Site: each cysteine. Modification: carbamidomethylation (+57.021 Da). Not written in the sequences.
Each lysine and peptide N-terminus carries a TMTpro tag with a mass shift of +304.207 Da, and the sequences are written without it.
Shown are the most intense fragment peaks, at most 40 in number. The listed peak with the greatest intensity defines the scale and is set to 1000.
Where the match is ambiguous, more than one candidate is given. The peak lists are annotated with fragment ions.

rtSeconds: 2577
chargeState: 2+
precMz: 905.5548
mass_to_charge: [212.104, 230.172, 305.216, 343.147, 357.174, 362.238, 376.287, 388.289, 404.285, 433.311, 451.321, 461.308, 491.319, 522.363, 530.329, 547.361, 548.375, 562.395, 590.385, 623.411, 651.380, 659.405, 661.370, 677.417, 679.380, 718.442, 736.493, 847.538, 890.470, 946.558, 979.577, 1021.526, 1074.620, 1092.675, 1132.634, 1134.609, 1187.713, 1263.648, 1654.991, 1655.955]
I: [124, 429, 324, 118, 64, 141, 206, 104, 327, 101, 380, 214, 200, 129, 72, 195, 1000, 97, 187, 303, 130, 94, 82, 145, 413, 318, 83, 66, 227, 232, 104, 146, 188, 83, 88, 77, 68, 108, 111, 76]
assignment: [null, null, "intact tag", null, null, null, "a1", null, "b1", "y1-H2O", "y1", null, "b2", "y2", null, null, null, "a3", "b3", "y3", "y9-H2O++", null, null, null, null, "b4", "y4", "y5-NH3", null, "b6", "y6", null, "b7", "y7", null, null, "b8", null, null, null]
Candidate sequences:
1) VSVQLDQLTAK, probability 99%
PTMs: only the fixed ones | Formula: C68[13C]14H142N16[15N]4O24 | Calculated monoisotopic mass: 1809.0857 Da | Precursor mass error: +5.2 ppm | Protein: Early endosome antigen 1 (Eea1, Q8BL66)

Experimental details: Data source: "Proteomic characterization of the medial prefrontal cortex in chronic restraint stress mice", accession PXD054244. In terms of species, the sample is from Mus musculus. Sample details: material: medial prefrontal cortex. Digestion of the proteins employed trypsin. Acquisition instrument: Orbitrap Fusion Lumos.